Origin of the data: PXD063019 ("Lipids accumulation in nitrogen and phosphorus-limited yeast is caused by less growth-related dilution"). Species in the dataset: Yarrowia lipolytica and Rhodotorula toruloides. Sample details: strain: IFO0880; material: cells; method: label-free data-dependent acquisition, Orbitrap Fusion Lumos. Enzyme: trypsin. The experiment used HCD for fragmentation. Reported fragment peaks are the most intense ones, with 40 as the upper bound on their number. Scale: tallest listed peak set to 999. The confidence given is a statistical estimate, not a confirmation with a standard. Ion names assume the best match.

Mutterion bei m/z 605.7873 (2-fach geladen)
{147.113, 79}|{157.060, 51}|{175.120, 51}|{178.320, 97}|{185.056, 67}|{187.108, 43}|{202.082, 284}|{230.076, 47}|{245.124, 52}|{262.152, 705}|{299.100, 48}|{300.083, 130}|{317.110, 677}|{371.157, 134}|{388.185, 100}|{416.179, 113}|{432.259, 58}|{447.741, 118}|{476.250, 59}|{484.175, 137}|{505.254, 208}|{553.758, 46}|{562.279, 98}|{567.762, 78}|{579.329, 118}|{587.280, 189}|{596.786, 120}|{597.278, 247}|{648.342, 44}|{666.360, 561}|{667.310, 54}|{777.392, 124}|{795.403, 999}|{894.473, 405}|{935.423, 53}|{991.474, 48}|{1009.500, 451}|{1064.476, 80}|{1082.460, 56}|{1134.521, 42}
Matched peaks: 147.113 [y1], 185.056 [b2-NH3], 202.082 [b2], 230.076 [internal ND], 299.100 [b3-H2O], 300.083 [b3-NH3], 317.110 [b3], 388.185 [a4], 416.179 [b4], 432.259 [y3], 447.741 [y7++], 505.254 [y8++], 553.758 [y9-NH3++], 562.279 [y9++], 579.329 [y4], 596.786 [p-H2O++], 597.278 [p-NH3++], 648.342 [y5-H2O], 666.360 [y5], 777.392 [y6-H2O], 795.403 [y6], 894.473 [y7], 935.423 [b8], 1009.500 [y8], 1064.476 [b9]
Proposed sequence: SNDVESFREK - 0.99
Modifications: none | Calculated monoisotopic mass: 1209.5626 Da | Explained intensity: 75% | Cleavages seen: 9 of 9 | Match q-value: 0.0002 | Neutral mass: 1209.560 Da | Specificity: one end was not made by the enzyme | Order taken from the database: none